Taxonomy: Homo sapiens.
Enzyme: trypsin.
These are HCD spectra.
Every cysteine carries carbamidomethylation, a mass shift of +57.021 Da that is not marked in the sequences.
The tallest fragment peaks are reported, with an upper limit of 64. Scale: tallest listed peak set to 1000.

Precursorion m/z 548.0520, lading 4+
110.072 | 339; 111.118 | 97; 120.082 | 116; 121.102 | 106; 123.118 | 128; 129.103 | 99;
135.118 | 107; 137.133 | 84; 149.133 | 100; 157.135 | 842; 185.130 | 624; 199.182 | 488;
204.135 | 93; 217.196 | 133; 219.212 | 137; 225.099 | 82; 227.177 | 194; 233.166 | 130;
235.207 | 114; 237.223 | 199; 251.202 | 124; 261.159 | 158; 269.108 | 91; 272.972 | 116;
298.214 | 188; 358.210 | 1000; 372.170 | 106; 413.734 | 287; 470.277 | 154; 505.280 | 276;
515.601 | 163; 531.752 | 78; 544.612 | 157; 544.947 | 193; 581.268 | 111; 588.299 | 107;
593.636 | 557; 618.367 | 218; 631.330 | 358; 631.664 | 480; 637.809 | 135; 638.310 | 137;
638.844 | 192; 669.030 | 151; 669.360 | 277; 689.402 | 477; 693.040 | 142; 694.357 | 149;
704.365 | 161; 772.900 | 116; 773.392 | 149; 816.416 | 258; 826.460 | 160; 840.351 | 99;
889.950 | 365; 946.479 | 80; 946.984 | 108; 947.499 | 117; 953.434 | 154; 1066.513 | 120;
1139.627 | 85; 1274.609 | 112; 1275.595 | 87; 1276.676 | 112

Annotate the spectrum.
110.072: H immonium
120.082: F immonium
129.103: y1-H2O
157.135: a2
185.130: b2
199.182: int(II-CO)
204.135: y2
225.099: int(SH)
227.177: int(II)
261.159: y3
269.108: int(HM)
298.214: b3
358.210: y4
372.170: int(FSH)
413.734: y8++
470.277: y9++
505.280: y5
515.601: y14+++
544.612: y15+++
544.947: y15+++ M+1
593.636: y16+++
618.367: y6
631.330: y17+++
631.664: y17+++ M+1
638.844: y12++
669.030: y18+++
669.360: y18+++ M+1
689.402: y7
704.365: y13++
772.900: y14++
816.416: y15++
826.460: y8
889.950: y16++
1139.627: y11
1276.676: y12

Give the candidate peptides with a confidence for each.
LAIIFSHMHAELHALFPGGK
Chance of being right: 99%